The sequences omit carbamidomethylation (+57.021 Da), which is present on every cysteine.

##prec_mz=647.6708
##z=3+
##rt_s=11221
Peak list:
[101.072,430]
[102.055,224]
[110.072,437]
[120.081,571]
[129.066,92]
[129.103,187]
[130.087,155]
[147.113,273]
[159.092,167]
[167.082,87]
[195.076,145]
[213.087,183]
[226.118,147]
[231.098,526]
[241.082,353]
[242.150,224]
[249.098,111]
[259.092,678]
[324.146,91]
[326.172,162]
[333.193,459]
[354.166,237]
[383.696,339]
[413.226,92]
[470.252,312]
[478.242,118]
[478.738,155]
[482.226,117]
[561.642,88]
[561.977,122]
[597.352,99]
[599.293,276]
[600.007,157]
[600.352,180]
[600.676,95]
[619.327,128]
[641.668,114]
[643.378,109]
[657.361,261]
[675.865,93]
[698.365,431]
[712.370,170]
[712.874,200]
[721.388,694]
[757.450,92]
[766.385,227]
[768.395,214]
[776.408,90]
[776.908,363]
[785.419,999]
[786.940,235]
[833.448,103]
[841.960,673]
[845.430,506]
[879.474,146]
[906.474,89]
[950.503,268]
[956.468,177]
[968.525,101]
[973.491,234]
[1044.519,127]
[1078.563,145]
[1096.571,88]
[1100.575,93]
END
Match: EEIQQRLAQFVEHWK
Estimated probability: 99%
Other candidates: none found
Modifications: none
Elemental formula: C88H133N25O25
Neutral mass: 1939.991 Da
Fragment assignments: 101.07 [imm Q], 102.06 [a1], 110.07 [imm H], 120.08 [imm F], 129.10 [y1-18], 130.09 [y1-17], 147.11 [y1], 159.09 [imm W], 231.10 [a2], 241.08 [b2-18], 242.15 [internal-IQ], 259.09 [b2], 324.15 [internal-HW], 333.19 [y2], 354.17 [b3-18], 383.70 [b6-18^2], 413.23 [internal-QQR], 470.25 [y3], 478.24 [y7-18^2], 478.74 [y7-17^2], 482.23 [b4-18], 561.64 [y13^3], 561.98 [y13^3 iso1], 599.29 [y4], 641.67 [parent-18^3], 657.36 [y10^2], 698.37 [y5], 712.87 [y11-17^2], 721.39 [y11^2], 766.39 [b6-18], 776.41 [y12-18^2], 776.91 [y12-17^2], 785.42 [y12^2], 833.45 [y13-17^2], 841.96 [y13^2], 845.43 [y6], 879.47 [b7-18], 906.47 [y14^2], 950.50 [b8-18], 956.47 [y7-17], 968.53 [b8], 973.49 [y7], 1044.52 [y8], 1078.56 [b9-18], 1096.57 [b9]

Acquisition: The sample analysed here came from Homo sapiens. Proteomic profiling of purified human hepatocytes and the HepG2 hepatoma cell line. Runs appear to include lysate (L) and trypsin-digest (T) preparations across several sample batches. The enzyme used for digestion was trypsin. Ions fragmented via HCD.